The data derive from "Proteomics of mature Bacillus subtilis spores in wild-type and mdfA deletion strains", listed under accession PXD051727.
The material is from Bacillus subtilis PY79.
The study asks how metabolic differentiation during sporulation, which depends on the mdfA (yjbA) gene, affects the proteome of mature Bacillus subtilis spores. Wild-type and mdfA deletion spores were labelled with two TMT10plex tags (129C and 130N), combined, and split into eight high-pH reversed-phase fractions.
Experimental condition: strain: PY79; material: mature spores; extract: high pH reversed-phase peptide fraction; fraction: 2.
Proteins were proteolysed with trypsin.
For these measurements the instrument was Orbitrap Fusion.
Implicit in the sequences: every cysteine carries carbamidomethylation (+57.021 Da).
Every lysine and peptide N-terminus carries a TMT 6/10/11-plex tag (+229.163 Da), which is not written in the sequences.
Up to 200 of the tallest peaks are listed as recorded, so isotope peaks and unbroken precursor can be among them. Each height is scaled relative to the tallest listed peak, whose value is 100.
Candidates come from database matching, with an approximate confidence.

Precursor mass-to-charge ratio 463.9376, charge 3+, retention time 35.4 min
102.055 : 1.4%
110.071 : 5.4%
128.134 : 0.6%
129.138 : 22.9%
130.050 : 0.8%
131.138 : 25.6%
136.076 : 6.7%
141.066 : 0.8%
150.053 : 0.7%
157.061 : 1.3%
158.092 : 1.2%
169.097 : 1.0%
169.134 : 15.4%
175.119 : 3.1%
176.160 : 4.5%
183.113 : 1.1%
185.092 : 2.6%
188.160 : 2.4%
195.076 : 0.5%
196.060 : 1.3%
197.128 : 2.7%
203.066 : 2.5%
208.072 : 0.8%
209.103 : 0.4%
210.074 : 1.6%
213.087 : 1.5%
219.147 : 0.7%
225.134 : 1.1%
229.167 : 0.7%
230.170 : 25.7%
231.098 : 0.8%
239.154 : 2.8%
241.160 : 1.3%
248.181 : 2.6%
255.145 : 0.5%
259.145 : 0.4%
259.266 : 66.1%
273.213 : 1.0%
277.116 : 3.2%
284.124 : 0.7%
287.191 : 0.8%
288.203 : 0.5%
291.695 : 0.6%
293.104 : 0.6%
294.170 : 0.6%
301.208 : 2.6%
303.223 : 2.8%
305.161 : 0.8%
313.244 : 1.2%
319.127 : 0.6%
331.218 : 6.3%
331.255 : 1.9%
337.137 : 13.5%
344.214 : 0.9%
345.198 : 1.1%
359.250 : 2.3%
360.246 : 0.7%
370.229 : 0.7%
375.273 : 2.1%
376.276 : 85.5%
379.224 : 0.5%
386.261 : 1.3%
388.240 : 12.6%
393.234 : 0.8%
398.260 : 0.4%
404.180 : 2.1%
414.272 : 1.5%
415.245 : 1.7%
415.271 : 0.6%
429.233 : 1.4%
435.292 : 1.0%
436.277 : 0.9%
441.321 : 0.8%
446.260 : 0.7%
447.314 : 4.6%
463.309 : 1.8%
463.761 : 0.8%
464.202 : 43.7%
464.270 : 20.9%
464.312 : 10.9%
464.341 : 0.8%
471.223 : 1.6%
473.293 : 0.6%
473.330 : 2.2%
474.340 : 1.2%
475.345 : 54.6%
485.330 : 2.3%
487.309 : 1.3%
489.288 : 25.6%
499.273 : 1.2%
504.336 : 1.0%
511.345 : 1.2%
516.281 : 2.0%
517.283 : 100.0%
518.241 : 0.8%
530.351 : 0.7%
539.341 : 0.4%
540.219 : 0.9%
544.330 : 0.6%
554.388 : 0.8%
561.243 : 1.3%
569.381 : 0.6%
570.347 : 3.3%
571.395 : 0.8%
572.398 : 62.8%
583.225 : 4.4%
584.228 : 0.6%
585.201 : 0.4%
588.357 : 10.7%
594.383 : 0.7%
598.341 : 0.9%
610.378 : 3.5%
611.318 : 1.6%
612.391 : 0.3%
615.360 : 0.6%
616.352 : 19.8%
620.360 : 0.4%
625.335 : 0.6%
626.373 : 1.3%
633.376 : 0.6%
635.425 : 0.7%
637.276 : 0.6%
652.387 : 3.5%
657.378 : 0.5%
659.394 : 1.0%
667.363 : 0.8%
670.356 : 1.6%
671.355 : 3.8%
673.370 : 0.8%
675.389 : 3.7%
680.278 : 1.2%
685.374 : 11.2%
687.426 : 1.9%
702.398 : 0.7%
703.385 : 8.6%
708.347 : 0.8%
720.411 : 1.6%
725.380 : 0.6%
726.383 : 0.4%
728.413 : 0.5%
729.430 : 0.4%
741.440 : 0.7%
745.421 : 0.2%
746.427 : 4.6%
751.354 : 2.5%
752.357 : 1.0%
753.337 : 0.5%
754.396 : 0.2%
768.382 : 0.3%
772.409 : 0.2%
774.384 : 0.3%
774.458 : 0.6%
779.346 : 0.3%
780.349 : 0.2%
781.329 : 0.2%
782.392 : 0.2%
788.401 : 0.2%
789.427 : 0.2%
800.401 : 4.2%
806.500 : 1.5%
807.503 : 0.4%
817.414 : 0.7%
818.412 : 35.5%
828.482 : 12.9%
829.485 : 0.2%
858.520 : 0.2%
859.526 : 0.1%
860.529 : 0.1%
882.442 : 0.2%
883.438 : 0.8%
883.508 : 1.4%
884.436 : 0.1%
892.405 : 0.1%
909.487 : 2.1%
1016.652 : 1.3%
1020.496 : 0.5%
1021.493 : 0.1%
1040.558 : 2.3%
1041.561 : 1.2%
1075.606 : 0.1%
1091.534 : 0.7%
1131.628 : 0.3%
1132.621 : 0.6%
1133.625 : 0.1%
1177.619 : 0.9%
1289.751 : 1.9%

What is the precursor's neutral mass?
1388.791 Da, the result of (m/z minus 1.00728) times 3.

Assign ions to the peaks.
102.055 immonium E, 128.134 tag reporter, 129.138 tag reporter, 131.138 tag reporter, 169.134 int(PV-28), 185.092 int(DP-28), 197.128 int(PV), 203.066 int(SD), 213.087 int(DP), 230.170 intact tag, 303.223 a1, 331.218 b1, 344.214 y4^2, 359.250 y1-17, 360.246 a2, 370.229 b2-18, 376.276 y1, 379.224 y5-17^2, 388.240 b2, 475.345 y2, 489.288 a3, 499.273 b3-18, 517.283 b3, 554.388 y3-18, 572.398 y3, 588.357 a4, 598.341 b4-18, 616.352 b4, 675.389 a5, 685.374 b5-18, 687.426 y4, 703.385 b5, 774.458 y5, 800.401 b6-18, 818.412 b6

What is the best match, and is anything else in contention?
TGEVSDPVK
Probability correct: 0.99

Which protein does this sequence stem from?
Foldase protein PrsA (prsA, P24327), residues 204 to 212.